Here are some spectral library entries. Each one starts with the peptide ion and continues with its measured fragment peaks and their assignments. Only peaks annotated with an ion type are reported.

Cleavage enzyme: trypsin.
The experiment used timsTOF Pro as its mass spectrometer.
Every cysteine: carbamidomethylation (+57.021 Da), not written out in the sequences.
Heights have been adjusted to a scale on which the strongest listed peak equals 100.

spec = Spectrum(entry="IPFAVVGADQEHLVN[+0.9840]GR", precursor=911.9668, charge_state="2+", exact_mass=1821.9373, mz_values=[316.163, 347.166, 358.205, 415.228, 446.226, 528.312, 689.357, 696.382, 755.438, 807.406, 825.410, 855.426, 870.465, 902.968, 903.445, 953.466, 1068.504, 1139.547, 1196.549, 1295.625, 1394.705], intensity_values=[29.7, 18.5, 8.8, 36.4, 10.9, 100.0, 6.4, 24.0, 6.6, 10.0, 6.0, 32.3, 18.6, 11.6, 7.5, 15.1, 20.2, 6.4, 9.7, 27.1, 5.0], assignment=["internal PFA", "y(3)", "b(3)", "internal PFAV", "y(4)", "b(5)", "b(13)^2+", "y(6)", "b(8)", "y(7)-H2O", "y(7)", "y(16)^2+", "b(9)", "parent-H2O^2+", "parent-NH3^2+", "y(8)", "y(9)", "y(10)", "y(11)", "y(12)", "y(13)"])
Assignment confidence: 0.90

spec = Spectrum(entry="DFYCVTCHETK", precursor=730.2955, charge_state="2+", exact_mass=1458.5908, mz_values=[230.146, 235.101, 248.156, 263.099, 324.098, 426.158, 514.255, 517.717, 558.190, 586.190, 599.247, 657.248, 672.784, 673.282, 674.283, 775.330, 786.302, 874.403, 1034.427, 1197.482], intensity_values=[5.6, 18.4, 6.8, 12.1, 12.3, 13.7, 25.4, 8.9, 10.6, 30.9, 59.1, 5.6, 15.7, 19.1, 32.8, 100.0, 5.8, 42.6, 90.6, 19.8], assignment=["y(2)-H2O", "a(2)", "y(2)", "b(2)", "internal YC", "b(3)", "y(4)", "y(8)^2+", "a(4)", "b(4)", "y(9)^2+", "b(10)^2+", "y(10)^2+", "y(10)^2+ M+1", "y(5)", "y(6)", "b(6)", "y(7)", "y(8)", "y(9)"])
Assignment confidence: 0.99

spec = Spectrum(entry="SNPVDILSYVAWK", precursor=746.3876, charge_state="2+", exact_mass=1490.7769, mz_values=[299.134, 312.154, 315.180, 333.189, 404.223, 496.203, 513.224, 538.321, 645.854, 737.383, 753.385, 866.466, 979.555, 1094.583, 1290.688], intensity_values=[13.1, 25.9, 18.2, 22.7, 15.1, 31.1, 54.2, 14.7, 87.7, 12.4, 95.8, 100.0, 45.1, 60.7, 16.9], assignment=["b(3)", "internal PVD", "y(2)-H2O", "y(2)", "y(3)", "b(5)-NH3", "b(5)", "internal PVDIL", "y(11)^2+", "parent-H2O^2+", "y(6)", "y(7)", "y(8)", "y(9)", "y(11)"])
Assignment confidence: 0.99

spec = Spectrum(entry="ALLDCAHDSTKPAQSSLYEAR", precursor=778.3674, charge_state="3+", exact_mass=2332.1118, mz_values=[246.150, 297.154, 384.186, 413.237, 538.259, 552.766, 561.276, 606.785, 625.322, 646.293, 679.309, 679.639, 690.823, 716.997, 738.370, 754.860, 772.368, 772.701, 781.360, 825.393, 896.377, 935.440, 960.947, 1009.445, 1024.502, 1065.990, 1074.996, 1121.542, 1212.559], intensity_values=[17.6, 14.1, 16.9, 16.4, 13.4, 24.6, 100.0, 13.7, 16.4, 14.4, 13.5, 26.3, 25.7, 79.2, 31.2, 13.5, 14.0, 22.4, 15.7, 27.0, 18.3, 13.9, 21.0, 13.8, 17.3, 14.1, 15.8, 22.6, 18.9], assignment=["y(2)", "internal PAQ", "internal PAQS", "b(4)", "y(4)", "y(10)-NH3^2+", "y(10)^2+", "b(11)^2+", "y(11)^2+", "b(12)-H2O^2+", "y(18)^3+", "y(18)^3+ M+1", "b(13)^2+", "y(19)^3+", "y(6)", "b(14)^2+", "parent-H2O^3+", "parent-NH3^3+", "b(7)", "y(7)", "b(8)", "y(8)-H2O", "y(17)^2+", "y(18)-H2O^2+", "y(9)", "y(19)-H2O^2+", "y(19)^2+", "y(10)", "b(11)"])
Assignment confidence: 0.99